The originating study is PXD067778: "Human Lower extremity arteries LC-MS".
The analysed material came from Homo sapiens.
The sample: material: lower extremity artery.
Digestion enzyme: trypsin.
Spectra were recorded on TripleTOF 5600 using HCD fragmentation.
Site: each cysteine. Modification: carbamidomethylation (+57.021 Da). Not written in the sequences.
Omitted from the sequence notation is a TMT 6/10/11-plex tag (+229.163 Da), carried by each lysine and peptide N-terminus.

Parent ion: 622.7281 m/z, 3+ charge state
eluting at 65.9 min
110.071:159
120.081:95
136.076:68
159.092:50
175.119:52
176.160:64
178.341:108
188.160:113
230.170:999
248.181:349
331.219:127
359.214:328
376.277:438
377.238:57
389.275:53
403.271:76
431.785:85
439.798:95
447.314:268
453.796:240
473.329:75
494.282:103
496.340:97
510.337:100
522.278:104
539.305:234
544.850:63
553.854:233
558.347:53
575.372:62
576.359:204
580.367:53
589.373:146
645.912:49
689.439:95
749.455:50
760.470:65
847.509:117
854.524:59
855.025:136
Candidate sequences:
- FKATISALEAK (prob. 0.99)
Modifications: only the fixed ones | Molecular formula: C78[13C]12H151N16[15N]3O22 | Precursor error: +1.6 ppm | Bonds covered: 9 of 10 | Protein match: Myosin-10 (MYH10, P35580) | Protein's organism: Homo sapiens | Precursor neutral mass: 1865.162 Da | Residues whose order the peaks leave open: K2-A3
Annotated peaks:
- 376.277: y1
- 447.314: y2
- 576.359: y3
- 689.439: y4
- 760.470: y5
- 847.509: y6
- 377.238: b1
- 403.271: b3^2+
- 453.796: b4^2+
- 510.337: b5^2+
- 553.854: b6^2+
- 589.373: b7^2+
- 645.912: b8^2+
- 558.347: y3-H2O
- 544.850: b6-H2O^2+
- 580.367: b7-H2O^2+
- 120.081: immonium F
- 230.170: tag ion